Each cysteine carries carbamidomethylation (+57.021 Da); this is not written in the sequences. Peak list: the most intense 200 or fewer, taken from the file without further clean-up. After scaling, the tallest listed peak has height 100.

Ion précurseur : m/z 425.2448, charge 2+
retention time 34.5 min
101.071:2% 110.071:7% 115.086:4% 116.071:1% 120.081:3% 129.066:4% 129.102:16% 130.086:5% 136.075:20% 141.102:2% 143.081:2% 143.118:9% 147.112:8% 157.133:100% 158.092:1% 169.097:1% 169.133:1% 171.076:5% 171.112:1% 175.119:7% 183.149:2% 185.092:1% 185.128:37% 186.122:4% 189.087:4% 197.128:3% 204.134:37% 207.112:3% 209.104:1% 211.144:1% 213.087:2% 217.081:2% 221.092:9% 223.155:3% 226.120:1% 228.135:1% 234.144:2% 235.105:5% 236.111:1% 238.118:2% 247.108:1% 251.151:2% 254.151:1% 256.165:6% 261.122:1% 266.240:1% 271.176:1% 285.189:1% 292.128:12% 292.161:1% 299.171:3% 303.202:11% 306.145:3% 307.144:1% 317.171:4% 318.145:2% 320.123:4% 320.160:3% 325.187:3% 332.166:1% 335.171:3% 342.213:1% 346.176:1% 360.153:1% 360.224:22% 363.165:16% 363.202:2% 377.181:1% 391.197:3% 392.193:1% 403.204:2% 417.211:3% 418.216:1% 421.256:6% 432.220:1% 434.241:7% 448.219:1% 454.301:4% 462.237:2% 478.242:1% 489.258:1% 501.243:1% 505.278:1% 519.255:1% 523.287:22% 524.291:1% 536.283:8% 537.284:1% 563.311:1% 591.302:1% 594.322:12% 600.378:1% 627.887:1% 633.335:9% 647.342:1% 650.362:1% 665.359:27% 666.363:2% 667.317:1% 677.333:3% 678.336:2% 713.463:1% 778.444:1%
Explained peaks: 115.086 (AA-CO internal), 129.102 (y1-H2O), 130.086 (y1-NH3), 136.075 (imm. Y), 143.081 (AA internal), 147.112 (y1), 157.133 (a2), 185.128 (b2), 186.122 (y2-H2O), 204.134 (y2), 221.092 (YG internal), 256.165 (b3), 285.189 (y3-H2O), 292.128 (AYG internal), 303.202 (y3), 306.145 (AAY internal), 320.160 (YGV internal), 342.213 (y4-H2O), 360.224 (y4), 363.165 (AAYG internal), 377.181 (YGVG internal), 391.197 (AYGV internal), 523.287 (y5), 524.291 (y5 13C), 594.322 (y6), 665.359 (y7), 666.363 (y7 13C), 778.444 (y8)
First choice: ALAAYGVGK
Match probability: 99%
Mods: none | Formula: C39H64N10O11 | Intensity explained: 70% | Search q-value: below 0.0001 | Neutral mass: 848.475 Da | Order not shown by the fragments: none

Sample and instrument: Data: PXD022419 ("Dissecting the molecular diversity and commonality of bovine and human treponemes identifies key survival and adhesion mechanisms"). The sample: material: cell pellet. The peptides result from digestion with trypsin. Analysis was carried out on Q Exactive.